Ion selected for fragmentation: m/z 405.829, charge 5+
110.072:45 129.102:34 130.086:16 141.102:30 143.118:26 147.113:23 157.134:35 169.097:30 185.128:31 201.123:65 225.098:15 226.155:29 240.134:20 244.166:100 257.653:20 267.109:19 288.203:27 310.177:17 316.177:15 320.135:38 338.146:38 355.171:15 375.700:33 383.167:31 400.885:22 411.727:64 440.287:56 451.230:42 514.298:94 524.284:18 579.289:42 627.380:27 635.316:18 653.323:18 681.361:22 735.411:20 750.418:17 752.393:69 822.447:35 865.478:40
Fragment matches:
y1 147.113
y2 244.166
y4 440.287
y7 735.411
y8 822.447
y8^2 411.727
b6 653.323
b7 752.393
b8 865.478
y1-H2O 129.102
y1-NH3 130.086
y2-H2O 226.155
b6-H2O 635.316
a2 201.123
PA-CO internal 141.102
PA internal 169.097
SH internal 225.098
PAA internal 240.134
SSAH internal 383.167
immonium H 110.072
Interpretation: DISHSIVLPAAVSSAHPVPK, 90%
PTMs: none | Formula: C91H149N25O27 | Share of listed intensity explained: 56% | Bonds covered: 8 of 19 | Organism: Homo sapiens

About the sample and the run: The sample material stems from Homo sapiens. enzyme=trypsin. Which fragmentation method? HCD.